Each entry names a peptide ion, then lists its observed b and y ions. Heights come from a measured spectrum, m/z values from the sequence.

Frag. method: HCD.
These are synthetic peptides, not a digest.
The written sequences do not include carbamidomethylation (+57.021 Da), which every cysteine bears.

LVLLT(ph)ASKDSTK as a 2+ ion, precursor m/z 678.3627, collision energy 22
147.113 15 y1
213.160 30 b2
326.244 18 b3
335.193 15 y3
439.328 12 b4
450.219 10 y4
515.744 16 y9^2
572.286 100 y10^2
665.346 24 y6
736.384 21 y7
917.398 25 y8
1030.482 18 y9
1143.566 20 y10

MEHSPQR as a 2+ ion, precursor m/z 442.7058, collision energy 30
175.119 21 y1
261.090 9 b2
312.664 100 y5^2
377.186 11 y6^2
398.149 19 b3
400.230 52 y3
485.181 6 b4
487.262 82 y4
624.321 54 y5
753.364 17 y6

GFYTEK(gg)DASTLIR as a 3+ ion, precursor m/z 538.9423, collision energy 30
175.119 30 y1
201.147 2 y3^2
205.097 36 b2
251.671 4 y4^2
288.203 32 y2
295.187 3 y5^2
368.160 9 b3
401.287 44 y3
469.208 12 b4
502.335 57 y4
509.288 41 y8^2
573.809 18 y9^2
589.367 100 y5
598.251 3 b5
624.333 34 y10^2
660.404 49 y6
705.865 42 y11^2
775.431 78 y7
955.416 4 b7
1017.569 18 y8
1146.611 9 y9

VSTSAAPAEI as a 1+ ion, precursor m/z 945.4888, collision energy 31
187.108 1 b2
261.145 12 y2
332.182 6 y3
429.234 100 y4
446.225 4 b5
500.271 20 y5
517.262 7 b6
614.314 1 b7
685.352 2 b8
814.394 2 b9

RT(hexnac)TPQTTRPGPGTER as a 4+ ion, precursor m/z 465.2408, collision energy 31
175.119 70 y1
280.145 6 y5^2
357.182 24 y7^2
405.209 3 y3
432.893 5 y12^3
462.231 5 y4
485.757 21 y9^2
536.281 63 y10^2
559.283 13 y5
600.310 10 y11^2
616.305 15 y6
648.836 29 y12^2
699.360 14 y13^2
713.358 100 y7
727.373 20 b12^2

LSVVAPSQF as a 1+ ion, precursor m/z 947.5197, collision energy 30
201.123 2 b2
294.145 17 y2
300.192 5 b3
381.177 11 y3
399.260 4 b4
470.297 4 b5
478.230 100 y4
549.267 32 y5

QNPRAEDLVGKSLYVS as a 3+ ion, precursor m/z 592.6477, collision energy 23
106.050 56 y1
205.118 31 y2
243.109 18 b2
284.154 1 b5^2
348.675 2 b6^2
368.182 2 y3
406.188 10 b7^2
426.745 5 y8^2
462.730 30 b8^2
512.265 26 b9^2
540.775 6 b10^2
704.881 15 b13^2
753.414 39 y7
767.417 48 y14^2
786.412 100 b14^2
811.369 9 b7
824.439 5 y15^2
835.947 55 b15^2
852.483 14 y8
924.453 20 b8
1023.522 13 b9
1080.543 4 b10

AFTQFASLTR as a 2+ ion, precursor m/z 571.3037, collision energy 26
175.119 4 y1
219.113 41 b2
276.167 15 y2
320.160 15 b3
389.251 10 y3
411.727 3 y7^2
448.219 7 b4
462.251 34 y8^2
476.283 36 y4
535.785 2 y9^2
547.320 58 y5
595.287 7 b5
666.325 3 b6
694.388 100 y6
822.447 41 y7
866.441 2 b8
923.495 76 y8

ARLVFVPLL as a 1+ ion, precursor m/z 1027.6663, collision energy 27
228.146 20 b2
342.239 44 y3
440.298 15 b4
441.307 15 y4
587.366 27 b5
686.435 100 b6
896.572 42 b8

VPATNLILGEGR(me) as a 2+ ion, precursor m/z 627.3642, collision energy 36
189.135 10 y1
197.128 30 b2
246.156 32 y2
268.166 11 b3
369.213 5 b4
375.199 4 y3
432.220 56 y4
483.256 5 b5
545.304 100 y5
577.830 24 y11^2
596.340 6 b6
658.388 94 y6
771.472 40 y7
885.515 50 y8
986.563 68 y9
1057.600 66 y10
1154.653 17 y11